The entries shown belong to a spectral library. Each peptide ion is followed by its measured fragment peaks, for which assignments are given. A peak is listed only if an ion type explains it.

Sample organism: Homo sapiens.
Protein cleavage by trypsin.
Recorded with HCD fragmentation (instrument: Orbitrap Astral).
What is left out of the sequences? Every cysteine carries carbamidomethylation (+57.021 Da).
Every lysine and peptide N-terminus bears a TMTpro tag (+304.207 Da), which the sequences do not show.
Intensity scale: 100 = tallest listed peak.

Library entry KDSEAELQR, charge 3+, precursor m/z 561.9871
158.093 = 11 y1-17
175.119 = 100 y1
305.213 = 11 whole tag
416.260 = 45 y3
426.777 = 43 b2(2+)
534.813 = 26 b4(2+)
570.330 = 17 b5(2+)
616.337 = 29 y5
634.848 = 67 b6(2+)
691.393 = 30 b7(2+)
832.412 = 83 y7
947.445 = 29 y8
Posterior probability: 0.99

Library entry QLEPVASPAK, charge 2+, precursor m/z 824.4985
305.214 = 100 whole tag
451.321 = 85 y1
619.410 = 64 y3
675.399 = 56 b3
706.444 = 33 y4
777.479 = 32 y5
1029.586 = 25 b7
Posterior probability: 0.99

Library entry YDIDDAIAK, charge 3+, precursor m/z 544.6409
136.075 = 7 Y immonium
157.133 = 15 internal AI-28
185.128 = 4 internal AI
187.071 = 3 internal DA
203.066 = 4 internal DD-28
229.117 = 12 internal DI
231.062 = 6 internal DD
344.143 = 4 internal DID
451.318 = 56 y1
468.278 = 16 b1
522.354 = 100 y2
583.302 = 59 b2
635.441 = 8 y3
696.385 = 15 b3
706.473 = 5 y4
811.416 = 10 b4
908.429 = 6 b5-18
926.438 = 84 b5
969.483 = 4 a6
997.479 = 32 b6
Posterior probability: 0.99

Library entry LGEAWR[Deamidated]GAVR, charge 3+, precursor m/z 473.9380
158.092 = 14 y1-17
159.091 = 100 W immonium
175.119 = 29 y1
257.159 = 15 y2-17
258.122 = 7 internal AW
271.654 = 4 y5-17(2+)
274.186 = 4 y2
305.212 = 3 whole tag
345.224 = 7 y3
364.697 = 7 y6-17(2+)
373.212 = 4 y6(2+)
385.220 = 5 y4-17
390.304 = 4 a1
402.245 = 94 y4
418.302 = 23 b1
542.303 = 48 y5-17
559.330 = 17 y5
576.369 = 5 a3
604.361 = 69 b3
647.403 = 13 a4
657.387 = 3 b4-18
675.400 = 57 b4
728.386 = 19 y6-17
745.412 = 8 y6
816.446 = 3 y7
833.489 = 4 a5
861.483 = 12 b5
Posterior probability: 0.90

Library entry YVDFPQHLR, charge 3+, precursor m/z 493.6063
110.071 = 26 H immonium
120.080 = 100 F immonium
175.119 = 20 y1
226.120 = 5 internal PQ
251.149 = 5 internal HL
288.203 = 11 y2
305.213 = 14 whole tag
399.222 = 7 y6(2+)
425.260 = 18 y3
440.281 = 8 a1
468.277 = 58 b1
553.320 = 16 y4
567.342 = 16 b2
633.342 = 7 y5-17
650.370 = 74 y5
682.374 = 58 b3
797.443 = 16 y6
Posterior probability: 0.99

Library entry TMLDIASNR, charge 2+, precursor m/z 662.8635
112.086 = 13 R-17 immonium
158.093 = 10 y1-17
175.119 = 44 y1
305.212 = 11 whole tag
376.194 = 18 y3
406.264 = 8 b1
447.233 = 12 y4
537.300 = 14 b2
560.314 = 100 y5
650.385 = 10 b3
675.338 = 8 y6
765.413 = 38 b4
919.462 = 11 y8
949.527 = 7 b6
Posterior probability: 0.99